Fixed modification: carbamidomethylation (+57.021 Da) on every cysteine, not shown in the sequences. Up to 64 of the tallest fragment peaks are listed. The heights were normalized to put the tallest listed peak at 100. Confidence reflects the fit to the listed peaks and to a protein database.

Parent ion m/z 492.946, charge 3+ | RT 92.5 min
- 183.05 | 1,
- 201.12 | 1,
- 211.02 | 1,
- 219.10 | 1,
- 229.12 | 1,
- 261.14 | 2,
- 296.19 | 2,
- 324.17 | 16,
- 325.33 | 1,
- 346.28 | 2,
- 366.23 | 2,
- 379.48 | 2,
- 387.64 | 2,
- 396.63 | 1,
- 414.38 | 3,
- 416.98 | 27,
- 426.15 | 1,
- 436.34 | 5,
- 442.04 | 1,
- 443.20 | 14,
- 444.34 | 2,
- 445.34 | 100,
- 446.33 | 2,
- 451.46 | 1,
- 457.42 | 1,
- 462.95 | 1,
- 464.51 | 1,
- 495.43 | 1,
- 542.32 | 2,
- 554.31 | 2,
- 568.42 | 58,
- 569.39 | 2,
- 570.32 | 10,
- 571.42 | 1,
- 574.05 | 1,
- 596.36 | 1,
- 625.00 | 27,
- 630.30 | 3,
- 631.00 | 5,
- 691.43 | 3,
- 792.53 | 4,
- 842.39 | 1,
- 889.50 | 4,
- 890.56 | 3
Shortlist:
1) EVLFVPTHFIFK, 99%
Chemical formula: C75H109N15O16 | Matched intensity: 79% | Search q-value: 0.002 | Protein: Thioredoxin domain-containing protein (mhp009, Q602E1) | Protein positions: 635-646 | Precursor neutral mass: 1475.816 Da
Annotation:
- 183.05 | 1 [unassigned],
- 201.12 | 1 [unassigned],
- 211.02 | 1 [unassigned],
- 219.10 | 1 [unassigned],
- 229.12 | 1 [unassigned],
- 261.14 | 2 [unassigned],
- 296.19 | 2 [unassigned],
- 324.17 | 16 [b3-H2O],
- 325.33 | 1 [unassigned],
- 346.28 | 2 [unassigned],
- 366.23 | 2 [unassigned],
- 379.48 | 2 [unassigned],
- 387.64 | 2 [unassigned],
- 396.63 | 1 [unassigned],
- 414.38 | 3 [unassigned],
- 416.98 | 27 [y10+++],
- 426.15 | 1 [unassigned],
- 436.34 | 5 [y7-H2O++],
- 442.04 | 1 [unassigned],
- 443.20 | 14 [unassigned],
- 444.34 | 2 [unassigned],
- 445.34 | 100 [y7++],
- 446.33 | 2 [unassigned],
- 451.46 | 1 [unassigned],
- 457.42 | 1 [unassigned],
- 462.95 | 1 [unassigned],
- 464.51 | 1 [unassigned],
- 495.43 | 1 [unassigned],
- 542.32 | 2 [unassigned],
- 554.31 | 2 [unassigned],
- 568.42 | 58 [y9++],
- 569.39 | 2 [unassigned],
- 570.32 | 10 [b5-H2O],
- 571.42 | 1 [b5-H2O M+1],
- 574.05 | 1 [unassigned],
- 596.36 | 1 [unassigned],
- 625.00 | 27 [y10++],
- 630.30 | 3 [unassigned],
- 631.00 | 5 [unassigned],
- 691.43 | 3 [y5],
- 792.53 | 4 [y6],
- 842.39 | 1 [unassigned],
- 889.50 | 4 [y7],
- 890.56 | 3 [y7 M+1]

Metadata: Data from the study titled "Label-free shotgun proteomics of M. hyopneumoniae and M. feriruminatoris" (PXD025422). The study's record names Mesomycoplasma hyopneumoniae 232 and Mycoplasma feriruminatoris. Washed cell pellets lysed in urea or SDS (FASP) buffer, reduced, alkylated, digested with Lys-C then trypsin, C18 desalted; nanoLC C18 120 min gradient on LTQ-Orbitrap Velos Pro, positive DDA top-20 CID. Conditions of this sample: strain: 232; material: cells; medium: Hayflick medium without glucose with 0.5% sodium pyruvate; time: 48 h growth. Enzyme: trypsin. Which instrument and fragmentation? LTQ Orbitrap Velos and CID. Fragment m/z values are accurate only to about 0.5.